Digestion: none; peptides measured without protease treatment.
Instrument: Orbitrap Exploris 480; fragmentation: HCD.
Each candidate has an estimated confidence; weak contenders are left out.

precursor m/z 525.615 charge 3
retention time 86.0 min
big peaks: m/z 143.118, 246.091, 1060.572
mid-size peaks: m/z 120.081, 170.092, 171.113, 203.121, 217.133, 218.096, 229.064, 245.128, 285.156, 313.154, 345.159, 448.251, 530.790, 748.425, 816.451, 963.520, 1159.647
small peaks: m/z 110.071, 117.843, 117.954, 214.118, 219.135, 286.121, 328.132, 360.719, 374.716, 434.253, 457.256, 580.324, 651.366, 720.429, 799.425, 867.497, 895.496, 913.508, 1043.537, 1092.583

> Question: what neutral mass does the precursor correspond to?
It comes to 1573.823 Da, via (m/z − 1.00728) × 3.

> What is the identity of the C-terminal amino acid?
Phenylalanine (F).

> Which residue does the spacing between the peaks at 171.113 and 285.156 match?
The separation is 114.043, consistent with asparagine (N) at residue mass 114.043.

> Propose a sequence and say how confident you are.
AVNMVPFPRLHFF (99%)

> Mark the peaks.
110.071 → imm. H
120.081 → imm. F
143.118 → a2
171.113 → b2
214.118 → internal VN
217.133 → internal PF-CO
218.096 → internal NM-CO
245.128 → internal PF
246.091 → internal NM
285.156 → b3
313.154 → y2
345.159 → internal VNM
530.790 → y8++
580.324 → y9++
748.425 → internal PFPRLH
799.425 → y6-NH3
816.451 → y6
963.520 → y7
1043.537 → y8-NH3
1060.572 → y8
1159.647 → y9

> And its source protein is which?
Tubulin beta-3 chain (TUBB3, Q13509, Homo sapiens), residues 254 to 266 (other genes whose proteins hold it: 9).

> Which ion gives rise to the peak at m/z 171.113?
Peak at m/z 171.113, assigned b2: the first 2 residues (AV), charge 1+.

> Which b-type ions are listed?
b2 and b3.

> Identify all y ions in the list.
y2, y6, y7, y8 and y9.